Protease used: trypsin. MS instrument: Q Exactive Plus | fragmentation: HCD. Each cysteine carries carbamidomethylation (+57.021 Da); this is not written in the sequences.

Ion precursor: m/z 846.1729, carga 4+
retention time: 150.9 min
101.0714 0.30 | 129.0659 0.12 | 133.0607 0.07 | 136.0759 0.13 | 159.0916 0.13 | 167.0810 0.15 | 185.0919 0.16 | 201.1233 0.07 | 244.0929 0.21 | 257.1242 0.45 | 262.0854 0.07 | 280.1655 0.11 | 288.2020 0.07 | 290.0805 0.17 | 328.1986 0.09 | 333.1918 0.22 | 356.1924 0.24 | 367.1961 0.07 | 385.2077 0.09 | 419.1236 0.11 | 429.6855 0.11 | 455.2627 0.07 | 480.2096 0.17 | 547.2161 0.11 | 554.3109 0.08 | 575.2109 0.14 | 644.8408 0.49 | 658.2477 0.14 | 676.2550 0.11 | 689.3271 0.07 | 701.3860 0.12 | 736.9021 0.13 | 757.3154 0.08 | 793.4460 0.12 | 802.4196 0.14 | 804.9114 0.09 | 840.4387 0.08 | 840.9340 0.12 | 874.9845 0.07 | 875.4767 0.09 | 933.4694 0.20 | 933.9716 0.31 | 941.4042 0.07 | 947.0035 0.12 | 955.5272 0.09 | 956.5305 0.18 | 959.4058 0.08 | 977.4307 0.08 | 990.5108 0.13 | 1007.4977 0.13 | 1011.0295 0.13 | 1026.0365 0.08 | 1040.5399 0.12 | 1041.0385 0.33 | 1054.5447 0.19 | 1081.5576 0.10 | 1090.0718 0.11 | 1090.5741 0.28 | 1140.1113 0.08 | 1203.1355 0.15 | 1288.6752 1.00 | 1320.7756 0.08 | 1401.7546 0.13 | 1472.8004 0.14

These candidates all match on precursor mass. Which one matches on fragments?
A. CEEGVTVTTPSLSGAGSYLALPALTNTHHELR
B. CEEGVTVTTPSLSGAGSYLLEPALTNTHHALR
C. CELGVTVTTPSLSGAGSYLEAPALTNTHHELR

Answer: A, CEEGVTVTTPSLSGAGSYLALPALTNTHHELR. The b and y ion matches total 21 for A, 15 for B and 7 for C.

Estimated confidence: 99%
Fragment matches:
m/z 136.0759: imm Y
m/z 167.0810: int PS-H2O
m/z 185.0919: int PS
m/z 201.1233: int VT
m/z 262.0854: a2+
m/z 288.2020: y2+
m/z 290.0805: b2+
m/z 385.2077: int PSLS
m/z 419.1236: b3+
m/z 547.2161: a5+
m/z 554.3109: y4+
m/z 575.2109: b5+
m/z 644.8408: y11++
m/z 658.2477: b6-H2O+
m/z 676.2550: b6+
m/z 701.3860: y12++
m/z 736.9021: y13++
m/z 757.3154: b7-H2O+
m/z 793.4460: y14++
m/z 802.4196: y23+++
m/z 874.9845: y15++
m/z 947.0035: y17++
m/z 959.4058: b9-H2O+
m/z 977.4307: b9+
m/z 1007.4977: y8+
m/z 1011.0295: y19++
m/z 1054.5447: y20++
m/z 1203.1355: y23++
m/z 1288.6752: y11+
m/z 1401.7546: y12+
m/z 1472.8004: y13+
Probable co-eluting peptide: AGQVVTIWAAGAGATHSPPTDLVWK [z=3] - b2+ 129.0659, b3+ 257.1242, y2+ 333.1918, b4+ 356.1924, b5+ 455.2627, y8+ 955.5272